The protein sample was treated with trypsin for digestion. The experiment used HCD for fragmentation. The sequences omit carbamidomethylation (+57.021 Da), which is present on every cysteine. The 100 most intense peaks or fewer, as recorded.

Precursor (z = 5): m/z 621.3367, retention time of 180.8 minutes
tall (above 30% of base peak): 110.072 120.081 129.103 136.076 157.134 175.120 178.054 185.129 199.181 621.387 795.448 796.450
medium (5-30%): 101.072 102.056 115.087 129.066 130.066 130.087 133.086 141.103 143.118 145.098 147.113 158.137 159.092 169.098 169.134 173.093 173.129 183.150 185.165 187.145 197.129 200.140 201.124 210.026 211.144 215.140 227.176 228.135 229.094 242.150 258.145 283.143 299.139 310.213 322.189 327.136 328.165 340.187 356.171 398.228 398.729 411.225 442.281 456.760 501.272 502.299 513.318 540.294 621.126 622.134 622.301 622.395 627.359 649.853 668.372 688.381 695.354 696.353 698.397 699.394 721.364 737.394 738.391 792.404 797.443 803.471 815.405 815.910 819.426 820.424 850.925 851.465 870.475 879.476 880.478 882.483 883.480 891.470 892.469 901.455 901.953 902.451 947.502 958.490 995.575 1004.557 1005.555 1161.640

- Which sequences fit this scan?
  ALAFHPIEPVLITASEDHTLKMWNLQK
How sure: almost certain

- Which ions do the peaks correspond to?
  101.072 = immonium Q | 102.056 = immonium E | 110.072 = immonium H | 120.081 = immonium F | 129.103 = y1-H2O | 130.087 = y1-NH3 | 147.113 = y1 | 157.134 = a2 | 158.137 = a2 isotope | 159.092 = immonium W | 185.129 = b2 | 258.145 = y2-NH3 | 310.213 = int. PVL | 340.187 = int. PIE | 356.171 = int. AFH | 502.299 = y4 | 540.294 = b5 | 649.853 = y10++ | 688.381 = y5 | 815.405 = y13++ | 815.910 = y13++ isotope | 819.426 = y6 | 820.424 = y6 isotope | 850.925 = y14++ | 879.476 = b8 | 880.478 = b8 isotope | 901.455 = y15++ | 901.953 = y15++ isotope | 902.451 = y15++ 2nd isotope | 947.502 = y7 | 1161.640 = y9